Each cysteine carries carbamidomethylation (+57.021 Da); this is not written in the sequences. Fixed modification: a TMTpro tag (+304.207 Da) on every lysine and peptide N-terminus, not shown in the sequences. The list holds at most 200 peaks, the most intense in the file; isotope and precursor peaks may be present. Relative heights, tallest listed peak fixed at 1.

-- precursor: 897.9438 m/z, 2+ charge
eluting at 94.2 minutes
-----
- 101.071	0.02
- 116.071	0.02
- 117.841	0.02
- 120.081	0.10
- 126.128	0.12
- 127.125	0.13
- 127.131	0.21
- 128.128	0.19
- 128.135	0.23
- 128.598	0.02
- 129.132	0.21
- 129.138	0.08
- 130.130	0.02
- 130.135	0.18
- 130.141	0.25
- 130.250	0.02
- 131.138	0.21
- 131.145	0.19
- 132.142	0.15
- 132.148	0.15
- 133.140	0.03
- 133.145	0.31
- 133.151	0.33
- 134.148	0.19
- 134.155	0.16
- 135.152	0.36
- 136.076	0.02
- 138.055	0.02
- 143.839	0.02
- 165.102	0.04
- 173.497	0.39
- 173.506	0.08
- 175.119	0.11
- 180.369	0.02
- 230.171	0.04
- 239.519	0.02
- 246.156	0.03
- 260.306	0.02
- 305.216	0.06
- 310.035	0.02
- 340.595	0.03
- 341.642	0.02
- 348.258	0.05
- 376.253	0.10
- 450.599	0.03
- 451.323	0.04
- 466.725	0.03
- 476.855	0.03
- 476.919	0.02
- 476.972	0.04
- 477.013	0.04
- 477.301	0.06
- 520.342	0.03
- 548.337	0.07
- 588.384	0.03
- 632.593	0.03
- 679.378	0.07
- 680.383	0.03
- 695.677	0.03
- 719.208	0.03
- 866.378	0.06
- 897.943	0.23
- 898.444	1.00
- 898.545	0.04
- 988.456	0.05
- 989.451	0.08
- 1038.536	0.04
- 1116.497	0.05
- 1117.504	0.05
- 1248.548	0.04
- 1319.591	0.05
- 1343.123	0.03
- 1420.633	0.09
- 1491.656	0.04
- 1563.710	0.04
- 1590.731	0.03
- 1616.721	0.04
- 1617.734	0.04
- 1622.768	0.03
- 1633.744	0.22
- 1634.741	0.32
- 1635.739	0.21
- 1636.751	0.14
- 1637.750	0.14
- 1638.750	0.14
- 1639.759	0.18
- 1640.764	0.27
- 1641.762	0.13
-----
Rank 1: ATAMQSSGSFNYAR [99%]
Calculated mass: 1793.8691 Da
Precursor mass error: +2.2 ppm
Explained intensity: 52%
Bond coverage: 8 of 13
From protein: Palladin (Palld, Q9ET54)
Position in protein: 736-749
Ion assignments:
y1	175.12
y2	246.16
y9	988.46
y10	1116.50
b1	376.25
b2	477.30
b3	548.34
b4	679.38
b8	1038.54
a1	348.26
a3	520.34
precursor^2	897.94
imm(Q)	101.07
imm(F)	120.08
imm(Y)	136.08
intact tag	305.22
reporter	126.13
reporter	127.13
reporter	127.13
reporter	128.13
reporter	128.14
reporter	129.13
reporter	129.14
reporter	130.13
reporter	130.14
reporter	130.14
reporter	131.14
reporter	131.15
reporter	132.14
reporter	132.15
reporter	133.14
reporter	133.15
reporter	133.15
reporter	134.15
reporter	134.16
reporter	135.15
b4 isotope	680.38
y10 isotope	1117.50

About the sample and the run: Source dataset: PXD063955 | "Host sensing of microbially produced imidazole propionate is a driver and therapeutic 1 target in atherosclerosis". Material from Mus musculus was analysed. Digestion protease: trypsin. The instrument was Orbitrap Fusion, and the fragmentation method was HCD.